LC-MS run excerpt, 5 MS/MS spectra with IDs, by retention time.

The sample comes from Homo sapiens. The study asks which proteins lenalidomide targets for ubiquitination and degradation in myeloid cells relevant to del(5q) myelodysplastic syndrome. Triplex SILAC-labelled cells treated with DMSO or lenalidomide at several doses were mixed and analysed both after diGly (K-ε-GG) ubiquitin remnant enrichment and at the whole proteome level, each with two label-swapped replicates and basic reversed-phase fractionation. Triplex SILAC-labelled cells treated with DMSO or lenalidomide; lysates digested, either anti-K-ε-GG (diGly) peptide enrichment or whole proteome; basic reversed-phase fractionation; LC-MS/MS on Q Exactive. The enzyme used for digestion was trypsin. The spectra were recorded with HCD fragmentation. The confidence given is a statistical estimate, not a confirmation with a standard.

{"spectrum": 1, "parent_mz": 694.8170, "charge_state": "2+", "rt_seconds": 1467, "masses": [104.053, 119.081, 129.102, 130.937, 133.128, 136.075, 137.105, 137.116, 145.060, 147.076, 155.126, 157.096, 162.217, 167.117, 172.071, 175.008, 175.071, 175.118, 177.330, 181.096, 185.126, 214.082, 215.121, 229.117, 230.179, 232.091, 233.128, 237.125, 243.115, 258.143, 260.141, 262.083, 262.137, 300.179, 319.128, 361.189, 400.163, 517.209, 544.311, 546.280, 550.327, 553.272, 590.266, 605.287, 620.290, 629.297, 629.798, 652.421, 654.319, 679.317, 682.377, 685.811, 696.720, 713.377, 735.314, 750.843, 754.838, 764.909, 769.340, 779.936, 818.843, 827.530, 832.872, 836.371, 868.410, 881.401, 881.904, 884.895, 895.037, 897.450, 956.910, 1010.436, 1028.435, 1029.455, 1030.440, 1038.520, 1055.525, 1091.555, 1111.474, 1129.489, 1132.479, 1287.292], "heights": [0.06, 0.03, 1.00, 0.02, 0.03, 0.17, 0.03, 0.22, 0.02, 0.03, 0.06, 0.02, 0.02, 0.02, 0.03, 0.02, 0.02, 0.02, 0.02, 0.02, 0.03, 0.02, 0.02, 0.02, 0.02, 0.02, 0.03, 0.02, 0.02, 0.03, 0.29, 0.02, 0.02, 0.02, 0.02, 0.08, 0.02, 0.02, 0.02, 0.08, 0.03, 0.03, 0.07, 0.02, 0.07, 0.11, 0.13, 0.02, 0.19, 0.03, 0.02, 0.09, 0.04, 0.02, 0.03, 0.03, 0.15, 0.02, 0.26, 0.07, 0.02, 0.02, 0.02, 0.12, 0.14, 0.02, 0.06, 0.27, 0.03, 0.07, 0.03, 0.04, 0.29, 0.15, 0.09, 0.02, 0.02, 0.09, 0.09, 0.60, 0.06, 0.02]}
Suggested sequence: MKTC(+57.02)VDTYTNR
Confidence: 99%
Other candidates: -
Formula: C56H93N17O20S2 | Calculated mass: 1387.6224 Da | Intensity explained: 45% | Protein's organism: Homo sapiens | Order not shown by the fragments: Y8-N10
Fragment annotation:
mz,ion
175.118,y(1)
553.272,y(4)
654.319,y(5)
769.340,y(6)
868.410,y(7)
1028.435,y(8)
1129.489,y(9)
629.297,y(10)²⁺
260.141,b(2)
361.189,b(3)
620.290,b(5)
735.314,b(6)
836.371,b(7)
1010.436,y(8)-H2O
1111.474,y(9)-H2O
243.115,b(2)-NH3
685.811,p-H2O²⁺
262.083,internal TC(+57.02)
104.053,imm. M
136.075,imm. Y
629.798,y(10)²⁺ 13C

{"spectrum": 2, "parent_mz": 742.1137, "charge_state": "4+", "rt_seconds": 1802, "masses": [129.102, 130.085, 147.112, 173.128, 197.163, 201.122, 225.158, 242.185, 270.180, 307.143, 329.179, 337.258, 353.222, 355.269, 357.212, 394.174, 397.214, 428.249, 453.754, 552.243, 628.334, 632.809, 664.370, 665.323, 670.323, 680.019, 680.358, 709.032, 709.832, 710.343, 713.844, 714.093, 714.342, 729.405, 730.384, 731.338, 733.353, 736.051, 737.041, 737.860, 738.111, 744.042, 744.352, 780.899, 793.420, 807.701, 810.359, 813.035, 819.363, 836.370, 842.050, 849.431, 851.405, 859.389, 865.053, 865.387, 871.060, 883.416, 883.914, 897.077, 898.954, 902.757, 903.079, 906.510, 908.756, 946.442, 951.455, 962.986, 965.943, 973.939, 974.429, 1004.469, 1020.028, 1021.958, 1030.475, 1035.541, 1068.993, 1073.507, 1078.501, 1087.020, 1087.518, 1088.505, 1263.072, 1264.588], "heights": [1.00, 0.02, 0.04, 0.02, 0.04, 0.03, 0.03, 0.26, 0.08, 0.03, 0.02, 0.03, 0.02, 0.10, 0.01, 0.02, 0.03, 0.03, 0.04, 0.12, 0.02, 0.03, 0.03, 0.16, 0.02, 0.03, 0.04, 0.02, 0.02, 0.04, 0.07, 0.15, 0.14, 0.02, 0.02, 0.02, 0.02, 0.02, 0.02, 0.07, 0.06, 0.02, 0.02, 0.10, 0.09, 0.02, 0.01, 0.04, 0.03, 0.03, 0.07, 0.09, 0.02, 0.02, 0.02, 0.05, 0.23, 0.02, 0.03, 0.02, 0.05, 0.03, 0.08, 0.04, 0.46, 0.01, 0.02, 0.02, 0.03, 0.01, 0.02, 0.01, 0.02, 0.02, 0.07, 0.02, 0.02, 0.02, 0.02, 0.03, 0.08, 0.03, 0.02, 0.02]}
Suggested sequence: LKLSSGNEENKKEEDNDEIKIGTSC(+57.02)K
Confidence: 99%
Other candidates: -
Formula: C121H205N35O49S | Calculated mass: 2964.4346 Da | Intensity explained: 75% | Protein's organism: Homo sapiens | Order not shown by the fragments: G6-E8, N10-K11, E13-D15, N16-D17, G22-T23
Fragment annotation:
mz,ion
147.112,y(1)
307.143,y(2)
394.174,y(3)
552.243,y(5)
665.323,y(6)
793.420,y(7)
397.214,y(7)²⁺
906.510,y(8)
453.754,y(8)²⁺
1035.541,y(9)
632.809,y(11)²⁺
819.363,y(14)²⁺
883.416,y(15)²⁺
1004.469,y(17)²⁺
1068.993,y(18)²⁺
813.035,y(21)³⁺
842.050,y(22)³⁺
871.060,y(23)³⁺
908.756,y(24)³⁺
951.455,y(25)³⁺
713.844,y(25)⁴⁺
242.185,b(2)
355.269,b(3)
851.405,b(15)²⁺
965.943,b(17)²⁺
1030.475,b(18)²⁺
1087.020,b(19)²⁺
129.102,y(1)-H2O
130.085,y(1)-NH3
810.359,y(14)-H2O²⁺
225.158,b(2)-NH3
337.258,b(3)-H2O
1021.958,b(18)-NH3²⁺
1078.501,b(19)-NH3²⁺
737.860,p-NH3⁴⁺
173.128,internal LS-CO
201.122,internal LS
714.093,y(25)⁴⁺ 13C
714.342,y(25)⁴⁺ 13C2
738.111,p-NH3⁴⁺ 13C
883.914,y(15)²⁺ 13C
1087.518,b(19)²⁺ 13C

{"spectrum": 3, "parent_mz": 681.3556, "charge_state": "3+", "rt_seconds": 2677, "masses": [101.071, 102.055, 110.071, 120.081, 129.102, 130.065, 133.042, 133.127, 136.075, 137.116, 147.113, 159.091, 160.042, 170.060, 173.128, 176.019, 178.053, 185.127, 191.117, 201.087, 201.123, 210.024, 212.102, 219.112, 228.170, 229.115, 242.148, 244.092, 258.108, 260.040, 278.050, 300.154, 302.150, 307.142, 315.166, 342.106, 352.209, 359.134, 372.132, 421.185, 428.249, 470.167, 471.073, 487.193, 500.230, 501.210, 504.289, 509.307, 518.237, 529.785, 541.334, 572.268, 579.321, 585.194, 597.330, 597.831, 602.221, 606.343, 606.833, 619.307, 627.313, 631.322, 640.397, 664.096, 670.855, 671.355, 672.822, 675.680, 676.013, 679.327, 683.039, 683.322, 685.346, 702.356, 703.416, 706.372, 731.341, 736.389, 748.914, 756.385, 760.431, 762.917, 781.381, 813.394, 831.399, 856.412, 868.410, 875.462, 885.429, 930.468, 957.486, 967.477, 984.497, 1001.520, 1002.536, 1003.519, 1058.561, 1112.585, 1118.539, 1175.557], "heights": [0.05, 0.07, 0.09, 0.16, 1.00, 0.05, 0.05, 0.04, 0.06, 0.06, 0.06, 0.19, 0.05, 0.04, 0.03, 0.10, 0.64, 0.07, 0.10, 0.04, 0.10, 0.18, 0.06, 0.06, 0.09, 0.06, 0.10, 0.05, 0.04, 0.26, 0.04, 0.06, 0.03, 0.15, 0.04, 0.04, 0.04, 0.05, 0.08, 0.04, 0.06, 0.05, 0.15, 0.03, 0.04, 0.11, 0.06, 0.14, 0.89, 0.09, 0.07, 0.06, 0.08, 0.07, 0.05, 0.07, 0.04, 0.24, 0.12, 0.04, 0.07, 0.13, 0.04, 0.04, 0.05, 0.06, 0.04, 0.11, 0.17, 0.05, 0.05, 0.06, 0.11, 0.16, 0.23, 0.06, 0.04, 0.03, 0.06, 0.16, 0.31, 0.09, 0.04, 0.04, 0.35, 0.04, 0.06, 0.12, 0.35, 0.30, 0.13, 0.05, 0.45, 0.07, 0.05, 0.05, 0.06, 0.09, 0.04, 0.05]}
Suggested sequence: KGEQELAEVKVEAIPNC(+57.02)K
Confidence: 99%
Other candidates: -
Formula: C87H148N24O30S | Calculated mass: 2041.0514 Da | Intensity explained: 57% | Protein's organism: Homo sapiens | Order not shown by the fragments: G2-E3, Q4-E5
Fragment annotation:
mz,ion
147.113,y(1)
307.142,y(2)
421.185,y(3)
518.237,y(4)
631.322,y(5)
702.356,y(6)
831.399,y(7)
930.468,y(8)
1058.561,y(9)
529.785,y(9)²⁺
579.321,y(10)²⁺
957.486,y(17)²⁺
315.166,b(3)
572.268,b(5)
685.346,b(6)
756.385,b(7)
885.429,b(8)
984.497,b(9)
1112.585,b(10)
670.855,b(12)²⁺
706.372,b(13)²⁺
762.917,b(14)²⁺
129.102,y(1)-H2O
500.230,y(4)-H2O
501.210,y(4)-NH3
813.394,y(7)-H2O
868.410,b(8)-NH3
967.477,b(9)-NH3
597.330,b(11)-H2O²⁺
675.680,p-NH3³⁺
185.127,internal LA
201.087,internal AE
201.123,internal EV-CO
212.102,internal PN
228.170,internal VK
229.115,internal EV
258.108,internal EQ
300.154,internal AEV
372.132,internal PNC(+57.02)
428.249,internal AEVK
101.071,imm. Q
102.055,imm. E
133.042,imm. C(cam)
597.831,b(11)-H2O²⁺ 13C
671.355,b(12)²⁺ 13C
676.013,p-NH3³⁺ 13C

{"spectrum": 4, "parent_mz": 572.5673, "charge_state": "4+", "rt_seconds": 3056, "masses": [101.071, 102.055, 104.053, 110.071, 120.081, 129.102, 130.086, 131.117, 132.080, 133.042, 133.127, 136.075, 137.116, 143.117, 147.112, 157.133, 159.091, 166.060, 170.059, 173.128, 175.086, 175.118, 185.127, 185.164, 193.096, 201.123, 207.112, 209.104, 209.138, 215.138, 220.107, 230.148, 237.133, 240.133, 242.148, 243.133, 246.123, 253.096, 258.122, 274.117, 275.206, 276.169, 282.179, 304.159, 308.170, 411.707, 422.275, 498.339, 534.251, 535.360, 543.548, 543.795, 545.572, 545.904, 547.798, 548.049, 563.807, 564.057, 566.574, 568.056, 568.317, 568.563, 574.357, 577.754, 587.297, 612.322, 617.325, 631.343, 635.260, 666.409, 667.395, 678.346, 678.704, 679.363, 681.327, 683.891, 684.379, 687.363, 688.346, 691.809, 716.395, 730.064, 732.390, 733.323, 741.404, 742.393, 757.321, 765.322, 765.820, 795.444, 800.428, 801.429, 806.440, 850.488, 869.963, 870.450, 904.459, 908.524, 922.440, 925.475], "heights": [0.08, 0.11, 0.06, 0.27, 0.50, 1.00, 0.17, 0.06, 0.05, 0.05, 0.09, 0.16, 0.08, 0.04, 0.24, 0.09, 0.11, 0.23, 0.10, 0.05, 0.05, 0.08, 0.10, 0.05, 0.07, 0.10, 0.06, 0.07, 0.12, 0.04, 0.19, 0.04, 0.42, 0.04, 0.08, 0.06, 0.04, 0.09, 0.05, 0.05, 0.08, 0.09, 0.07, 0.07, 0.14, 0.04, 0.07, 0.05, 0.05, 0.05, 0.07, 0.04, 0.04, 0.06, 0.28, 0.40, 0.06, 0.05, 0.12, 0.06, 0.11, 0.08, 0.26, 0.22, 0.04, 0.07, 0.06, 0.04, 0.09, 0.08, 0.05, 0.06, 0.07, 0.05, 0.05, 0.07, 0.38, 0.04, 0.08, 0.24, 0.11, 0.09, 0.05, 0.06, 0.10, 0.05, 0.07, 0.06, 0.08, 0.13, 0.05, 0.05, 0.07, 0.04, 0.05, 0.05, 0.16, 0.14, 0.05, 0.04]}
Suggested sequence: VHALQEKDTQTKLEMLFKK
Confidence: 99%
Other candidates: -
Formula: C102H171N27O30S | Calculated mass: 2286.2406 Da | Intensity explained: 52% | Protein's organism: Homo sapiens | Order not shown by the fragments: L4-Q5, T9-K12
Fragment annotation:
mz,ion
147.112,y(1)
275.206,y(2)
422.275,y(3)
535.360,y(4)
666.409,y(5)
795.444,y(6)
908.524,y(7)
683.891,y(11)²⁺
741.404,y(12)²⁺
869.963,y(14)²⁺
684.379,y(17)³⁺
730.064,y(18)³⁺
547.798,y(18)⁴⁺
237.133,b(2)
308.170,b(3)
678.346,b(6)
806.440,b(7)
129.102,y(1)-H2O
130.086,y(1)-NH3
732.390,y(12)-H2O²⁺
925.475,y(15)-NH3²⁺
904.459,b(8)-NH3
209.138,a(2)
568.056,p-H2O⁴⁺
568.317,p-NH3⁴⁺
101.071,imm. Q
102.055,imm. E
104.053,imm. M
110.071,imm. H
120.081,imm. F
548.049,y(18)⁴⁺ 13C
568.563,p-NH3⁴⁺ 13C

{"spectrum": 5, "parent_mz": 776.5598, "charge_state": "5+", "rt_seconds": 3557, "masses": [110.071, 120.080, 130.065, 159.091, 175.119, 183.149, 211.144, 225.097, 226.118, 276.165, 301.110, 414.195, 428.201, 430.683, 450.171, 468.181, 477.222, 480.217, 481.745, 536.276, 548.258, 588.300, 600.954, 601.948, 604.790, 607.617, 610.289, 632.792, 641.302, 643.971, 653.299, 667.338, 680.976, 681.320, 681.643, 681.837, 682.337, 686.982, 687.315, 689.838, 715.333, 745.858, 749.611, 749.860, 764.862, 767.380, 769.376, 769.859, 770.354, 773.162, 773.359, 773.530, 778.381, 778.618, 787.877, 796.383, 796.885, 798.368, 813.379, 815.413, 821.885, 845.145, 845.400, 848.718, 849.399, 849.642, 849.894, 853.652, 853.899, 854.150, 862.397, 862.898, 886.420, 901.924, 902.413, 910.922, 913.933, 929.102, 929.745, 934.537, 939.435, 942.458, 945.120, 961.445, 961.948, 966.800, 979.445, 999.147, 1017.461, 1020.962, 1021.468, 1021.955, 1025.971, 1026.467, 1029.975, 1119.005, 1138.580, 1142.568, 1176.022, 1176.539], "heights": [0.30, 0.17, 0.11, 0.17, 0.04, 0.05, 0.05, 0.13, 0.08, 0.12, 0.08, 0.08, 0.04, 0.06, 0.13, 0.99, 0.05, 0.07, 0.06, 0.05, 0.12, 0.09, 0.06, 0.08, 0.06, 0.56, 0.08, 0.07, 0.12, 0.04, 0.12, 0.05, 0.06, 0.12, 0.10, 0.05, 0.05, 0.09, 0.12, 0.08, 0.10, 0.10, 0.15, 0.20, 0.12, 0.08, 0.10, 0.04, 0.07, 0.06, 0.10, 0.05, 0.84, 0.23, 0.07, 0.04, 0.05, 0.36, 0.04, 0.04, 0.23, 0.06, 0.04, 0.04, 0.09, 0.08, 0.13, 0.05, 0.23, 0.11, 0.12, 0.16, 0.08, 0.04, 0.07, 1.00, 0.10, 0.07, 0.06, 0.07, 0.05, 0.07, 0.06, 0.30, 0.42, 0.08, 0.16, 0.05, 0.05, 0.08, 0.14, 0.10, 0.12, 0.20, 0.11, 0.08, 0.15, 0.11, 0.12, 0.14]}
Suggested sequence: HSQDPGTHVVSHFVNWETPQGC(+57.02)GLGFQNSEQSRR
Confidence: 99%
Other candidates: -
Formula: C165H244N54O54S | Calculated mass: 3877.7728 Da | Intensity explained: 59% | Protein's organism: Homo sapiens | Order not shown by the fragments: H1-S2, Q3-D4, P5-H8, V10-H12, G23-L24, G25-R33
Fragment annotation:
mz,ion
175.119,y(1)
604.790,y(10)²⁺
689.838,y(12)²⁺
769.859,y(13)²⁺
798.368,y(14)²⁺
862.397,y(15)²⁺
910.922,y(16)²⁺
607.617,y(16)³⁺
961.445,y(17)²⁺
641.302,y(17)³⁺
1025.971,y(18)²⁺
1119.005,y(19)²⁺
1176.022,y(20)²⁺
225.097,b(2)
468.181,b(4)
430.683,b(8)²⁺
480.217,b(9)²⁺
428.201,b(12)³⁺
715.333,b(13)²⁺
477.222,b(13)³⁺
764.862,b(14)²⁺
821.885,b(15)²⁺
548.258,b(15)³⁺
610.289,b(16)³⁺
979.445,b(17)²⁺
653.299,b(17)³⁺
1029.975,b(18)²⁺
686.982,b(18)³⁺
901.924,y(16)-H2O²⁺
902.413,y(16)-NH3²⁺
1017.461,y(18)-NH3²⁺
450.171,b(4)-H2O
632.792,b(12)-H2O²⁺
813.379,b(15)-NH3²⁺
1020.962,b(18)-H2O²⁺
226.118,internal PQ
110.071,imm. H
120.080,imm. F
159.091,imm. W
687.315,b(18)³⁺ 13C
770.354,y(13)²⁺ 13C
862.898,y(15)²⁺ 13C
961.948,y(17)²⁺ 13C
1021.468,b(18)-H2O²⁺ 13C
1026.467,y(18)²⁺ 13C